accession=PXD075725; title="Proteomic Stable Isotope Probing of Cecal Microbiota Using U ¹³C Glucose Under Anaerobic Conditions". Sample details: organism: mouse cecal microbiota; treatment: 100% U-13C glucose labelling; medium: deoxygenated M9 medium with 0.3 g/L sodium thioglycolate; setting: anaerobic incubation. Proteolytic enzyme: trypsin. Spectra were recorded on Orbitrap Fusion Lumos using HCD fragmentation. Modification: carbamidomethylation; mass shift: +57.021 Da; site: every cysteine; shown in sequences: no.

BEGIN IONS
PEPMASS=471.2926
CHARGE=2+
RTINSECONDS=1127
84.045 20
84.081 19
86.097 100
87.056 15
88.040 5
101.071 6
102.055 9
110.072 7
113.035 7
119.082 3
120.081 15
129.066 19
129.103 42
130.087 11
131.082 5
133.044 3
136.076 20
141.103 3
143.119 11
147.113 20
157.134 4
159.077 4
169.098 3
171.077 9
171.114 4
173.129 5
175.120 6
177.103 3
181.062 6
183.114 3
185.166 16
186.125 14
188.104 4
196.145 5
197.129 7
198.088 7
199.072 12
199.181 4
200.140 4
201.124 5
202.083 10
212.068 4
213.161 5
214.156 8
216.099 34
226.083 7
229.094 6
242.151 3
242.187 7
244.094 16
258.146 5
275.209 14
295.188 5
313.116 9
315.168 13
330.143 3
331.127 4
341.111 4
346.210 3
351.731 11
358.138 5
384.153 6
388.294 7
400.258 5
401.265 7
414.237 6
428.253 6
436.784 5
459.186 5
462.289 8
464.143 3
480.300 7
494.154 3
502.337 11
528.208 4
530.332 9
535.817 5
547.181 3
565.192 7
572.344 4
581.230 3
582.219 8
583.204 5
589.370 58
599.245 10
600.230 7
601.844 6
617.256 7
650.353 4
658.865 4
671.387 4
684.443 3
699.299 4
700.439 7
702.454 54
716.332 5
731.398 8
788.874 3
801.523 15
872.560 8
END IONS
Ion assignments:
y1	147.113
y3	346.210
y5	530.332
y7	700.439
b2	242.151
y1-18	129.103
y1-17	130.087
y2-17	258.146
a1	101.071
a2	214.156
precursor-18^2	462.289
imm Q-17	84.045
imm K-17	84.081
imm L/I	86.097
Proposed peptide: QIAVALAQK (0.90)
PTMs: none
Calculated monoisotopic mass: 940.5706 Da
Mass error: +0.1 ppm
Bonds covered: 4 of 8
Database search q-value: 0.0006
Neutral mass: 940.571 Da